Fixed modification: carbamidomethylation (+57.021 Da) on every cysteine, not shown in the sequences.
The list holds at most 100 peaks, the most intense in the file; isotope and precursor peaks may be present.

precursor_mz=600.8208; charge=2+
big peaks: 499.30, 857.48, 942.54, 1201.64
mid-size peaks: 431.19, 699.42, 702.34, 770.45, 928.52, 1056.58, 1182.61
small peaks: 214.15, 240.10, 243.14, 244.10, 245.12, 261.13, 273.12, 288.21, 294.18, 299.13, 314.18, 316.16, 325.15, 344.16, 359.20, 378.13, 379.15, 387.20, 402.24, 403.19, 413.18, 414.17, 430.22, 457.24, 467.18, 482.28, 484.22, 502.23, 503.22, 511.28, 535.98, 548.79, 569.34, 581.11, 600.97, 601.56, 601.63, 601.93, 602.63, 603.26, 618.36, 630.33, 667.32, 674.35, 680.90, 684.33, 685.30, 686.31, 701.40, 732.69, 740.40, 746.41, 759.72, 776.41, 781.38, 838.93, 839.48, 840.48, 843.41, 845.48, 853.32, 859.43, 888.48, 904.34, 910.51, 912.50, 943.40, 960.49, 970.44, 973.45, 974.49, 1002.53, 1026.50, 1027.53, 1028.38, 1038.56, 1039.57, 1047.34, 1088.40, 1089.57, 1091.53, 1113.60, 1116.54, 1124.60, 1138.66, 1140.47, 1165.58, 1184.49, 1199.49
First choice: SGQASAK[Lactyl]PNLR 90%
PTMs: lactylation on K7
Molecular formula: C49H85N17O18
Error: +1.0 ppm
Precursor neutral mass: 1199.627 Da
Order not shown by the fragments: L10-R11
Labelled peaks:
  288.21 y2
  402.24 y3
  499.30 y4
  699.42 y5
  770.45 y6
  857.48 y7
  928.52 y8
  1056.58 y9
  1113.60 y10
  273.12 b3
  344.16 b4
  431.19 b5
  702.34 b7
  839.48 y7-H2O
  910.51 y8-H2O
  1038.56 y9-H2O
  548.79 y10-NH3^2
  413.18 b5-H2O
  484.22 b6-H2O
  684.33 b7-H2O
  781.38 b8-H2O
  245.12 a3
  316.16 a4
  403.19 a5
  1039.57 y9-H2O iso1

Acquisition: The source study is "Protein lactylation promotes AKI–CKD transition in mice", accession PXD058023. Biological source: Mus musculus. Conditions of this sample: material: kidney. Proteolytic enzyme: trypsin. Recorded on timsTOF Pro. Fragment m/z values are singly charged equivalents where a charge could be assigned, and as recorded otherwise.